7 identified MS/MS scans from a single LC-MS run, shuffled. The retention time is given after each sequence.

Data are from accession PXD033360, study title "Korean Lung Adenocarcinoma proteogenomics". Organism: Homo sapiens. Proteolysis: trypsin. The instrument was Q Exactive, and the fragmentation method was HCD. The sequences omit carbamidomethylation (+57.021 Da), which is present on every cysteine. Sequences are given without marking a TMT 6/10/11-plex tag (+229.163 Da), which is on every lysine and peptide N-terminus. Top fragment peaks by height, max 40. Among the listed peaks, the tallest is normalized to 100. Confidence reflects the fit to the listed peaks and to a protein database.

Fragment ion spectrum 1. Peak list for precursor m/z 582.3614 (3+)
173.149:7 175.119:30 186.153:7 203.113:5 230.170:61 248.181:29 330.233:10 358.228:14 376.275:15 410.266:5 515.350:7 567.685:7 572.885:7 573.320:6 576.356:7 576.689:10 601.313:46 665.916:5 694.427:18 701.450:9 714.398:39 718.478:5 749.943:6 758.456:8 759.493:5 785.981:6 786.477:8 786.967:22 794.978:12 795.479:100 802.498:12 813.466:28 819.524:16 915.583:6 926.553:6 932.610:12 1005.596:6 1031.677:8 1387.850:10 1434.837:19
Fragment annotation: 175.119 = y1, 718.478 = y4, 819.524 = y5, 410.266 = y5 2+, 932.610 = y6, 1031.677 = y7, 572.885 = y8 2+, 665.916 = y10 2+, 1387.850 = y11, 694.427 = y11 2+, 358.228 = b1, 601.313 = b4, 714.398 = b5, 813.466 = b6, 926.553 = b7, 785.981 = b11 2+, 515.350 = y2-NH3, 701.450 = y4-NH3, 802.498 = y5-NH3, 915.583 = y6-NH3, 330.233 = a1, 573.320 = a4, 576.356 = precursor-H2O 3+, 576.689 = precursor-NH3 3+, 230.170 = cleaved tag, 786.477 = b11 2+ iso1
Putative peptide: QGGELVITSVKR - secure, 99%
RT: 120.4 min

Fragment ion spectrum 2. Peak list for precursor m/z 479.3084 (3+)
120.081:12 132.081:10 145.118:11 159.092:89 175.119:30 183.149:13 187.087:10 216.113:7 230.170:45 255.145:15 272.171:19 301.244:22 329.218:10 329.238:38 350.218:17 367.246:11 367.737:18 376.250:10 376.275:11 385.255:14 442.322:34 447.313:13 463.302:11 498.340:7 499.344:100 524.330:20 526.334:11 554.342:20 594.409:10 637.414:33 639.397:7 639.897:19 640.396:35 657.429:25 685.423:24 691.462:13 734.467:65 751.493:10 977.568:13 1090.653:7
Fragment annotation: 175.119 = y1, 272.171 = y2, 385.255 = y3, 751.493 = y6, 376.250 = y6 2+, 554.342 = y9 2+, 329.238 = b1, 442.322 = b2, 499.344 = b3, 685.423 = b4, 526.334 = b7 2+, 255.145 = y2-NH3, 367.246 = y3-H2O, 524.330 = y4-NH3, 637.414 = y5-NH3, 734.467 = y6-NH3, 367.737 = y6-NH3 2+, 977.568 = y8-NH3, 1090.653 = y9-NH3, 301.244 = a1, 657.429 = a4, 159.092 = Imm-W, 230.170 = cleaved tag
Putative peptide: VLGWPLRLPR - secure, 99%
RT: 159.1 min

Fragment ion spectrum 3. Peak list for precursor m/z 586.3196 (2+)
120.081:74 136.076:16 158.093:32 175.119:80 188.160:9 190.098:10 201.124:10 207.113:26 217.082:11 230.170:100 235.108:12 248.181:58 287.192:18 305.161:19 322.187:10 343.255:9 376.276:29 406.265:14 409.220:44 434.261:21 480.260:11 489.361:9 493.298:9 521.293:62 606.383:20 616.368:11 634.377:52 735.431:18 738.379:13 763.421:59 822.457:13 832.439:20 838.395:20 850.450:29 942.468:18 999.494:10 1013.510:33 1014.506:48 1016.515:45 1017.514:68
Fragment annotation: 175.119 = y1, 322.187 = y2, 409.220 = y3, 738.379 = y6, 287.192 = b1, 434.261 = b2, 521.293 = b3, 634.377 = b4, 763.421 = b5, 850.450 = b6, 158.093 = y1-NH3, 305.161 = y2-NH3, 616.368 = b4-H2O, 832.439 = b6-H2O, 406.265 = a2, 493.298 = a3, 606.383 = a4, 822.457 = a6, 201.124 = int SL, 207.113 = int FS-CO, 217.082 = int ES, 235.108 = int FS, 120.081 = Imm-F, 230.170 = cleaved tag
Putative peptide: GFSLESFR - secure, 99%
RT: 151.4 min

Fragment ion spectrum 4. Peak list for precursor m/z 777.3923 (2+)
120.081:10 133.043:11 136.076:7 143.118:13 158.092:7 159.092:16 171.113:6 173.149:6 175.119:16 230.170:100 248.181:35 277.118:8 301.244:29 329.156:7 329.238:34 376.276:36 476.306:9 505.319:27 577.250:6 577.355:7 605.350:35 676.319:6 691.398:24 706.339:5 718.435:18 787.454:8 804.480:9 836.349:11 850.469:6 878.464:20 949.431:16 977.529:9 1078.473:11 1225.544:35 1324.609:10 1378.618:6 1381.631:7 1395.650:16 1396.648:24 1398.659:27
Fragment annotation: 175.119 = y1, 577.250 = y5, 676.319 = y6, 836.349 = y7, 949.431 = y8, 1078.473 = y9, 1225.544 = y10, 329.238 = b1, 476.306 = b2, 605.350 = b3, 718.435 = b4, 878.464 = b5, 977.529 = b6, 158.092 = y1-NH3, 329.156 = y3-NH3, 301.244 = a1, 577.355 = a3, 850.469 = a5, 277.118 = int FE, 120.081 = Imm-F, 133.043 = Imm-C(cam), 230.170 = cleaved tag
Putative peptide: VFEICVCANGR - secure, 99%
RT: 150.4 min

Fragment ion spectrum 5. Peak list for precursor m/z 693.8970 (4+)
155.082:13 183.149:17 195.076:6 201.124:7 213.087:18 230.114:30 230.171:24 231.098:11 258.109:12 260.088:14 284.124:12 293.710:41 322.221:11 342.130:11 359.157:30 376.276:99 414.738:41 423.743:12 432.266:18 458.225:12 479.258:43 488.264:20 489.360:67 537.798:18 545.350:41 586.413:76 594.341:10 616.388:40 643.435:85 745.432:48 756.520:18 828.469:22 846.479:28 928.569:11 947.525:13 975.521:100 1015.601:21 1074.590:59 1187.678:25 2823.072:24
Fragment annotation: 376.276 = y1, 489.360 = y2, 586.413 = y3, 293.710 = y3 2+, 643.435 = y4, 322.221 = y4 2+, 756.520 = y5, 928.569 = y7, 1015.601 = y8, 432.266 = b2, 545.350 = b3, 616.388 = b4, 745.432 = b5, 846.479 = b6, 975.521 = b7, 1074.590 = b8, 1187.678 = b9, 828.469 = b6-H2O, 947.525 = a7, 155.082 = int GP, 201.124 = int VT, 213.087 = int ET-H2O, 230.114 = int TQ, 231.098 = int ET, 258.109 = int QE, 260.088 = int SGD, 359.157 = int TQE, 458.225 = int VTQE, 230.171 = cleaved tag
Putative peptide: TTIAETEVLVTQEISGDLGPLK - secure, 99%
RT: 179.6 min

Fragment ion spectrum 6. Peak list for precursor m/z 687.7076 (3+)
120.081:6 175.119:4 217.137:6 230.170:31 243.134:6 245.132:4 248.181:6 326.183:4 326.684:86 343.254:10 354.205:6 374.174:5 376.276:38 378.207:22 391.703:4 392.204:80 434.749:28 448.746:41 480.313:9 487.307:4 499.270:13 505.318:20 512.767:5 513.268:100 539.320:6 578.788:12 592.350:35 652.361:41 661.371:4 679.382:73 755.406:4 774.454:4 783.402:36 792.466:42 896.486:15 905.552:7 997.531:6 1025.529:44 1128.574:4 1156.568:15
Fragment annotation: 376.276 = y1, 505.318 = y2, 592.350 = y3, 679.382 = y4, 792.466 = y5, 905.552 = y6, 343.254 = b1, 480.313 = b2, 652.361 = b4, 326.684 = b4 2+, 783.402 = b5, 392.204 = b5 2+, 896.486 = b6, 448.746 = b6 2+, 1025.529 = b7, 513.268 = b7 2+, 1156.568 = b8, 578.788 = b8 2+, 487.307 = y2-H2O, 661.371 = y4-H2O, 774.454 = y5-H2O, 755.406 = a5, 997.531 = a7, 1128.574 = a8, 217.137 = int ML-CO, 243.134 = int LE, 245.132 = int ML, 374.174 = int MLE, 230.170 = cleaved tag
Putative peptide: LHGDMLEMILSSEK - secure, 99%
RT: 166.7 min

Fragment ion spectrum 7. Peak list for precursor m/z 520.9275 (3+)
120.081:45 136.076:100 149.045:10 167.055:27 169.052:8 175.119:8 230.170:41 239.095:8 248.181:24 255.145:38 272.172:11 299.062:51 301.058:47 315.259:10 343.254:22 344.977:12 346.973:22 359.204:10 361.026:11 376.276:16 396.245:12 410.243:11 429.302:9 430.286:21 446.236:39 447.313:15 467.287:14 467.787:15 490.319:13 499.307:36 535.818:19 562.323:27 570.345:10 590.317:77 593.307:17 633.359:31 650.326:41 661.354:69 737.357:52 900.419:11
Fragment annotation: 175.119 = y1, 272.172 = y2, 359.204 = y3, 446.236 = y4, 593.307 = y5, 650.326 = y6, 737.357 = y7, 900.419 = y8, 343.254 = b1, 430.286 = b2, 590.317 = b3, 661.354 = b4, 255.145 = y2-NH3, 315.259 = a1, 562.323 = a3, 633.359 = a4, 120.081 = Imm-F, 136.076 = Imm-Y, 230.170 = cleaved tag
Putative peptide: LSCAYSGFSSPR - secure, 99%
RT: 132.8 min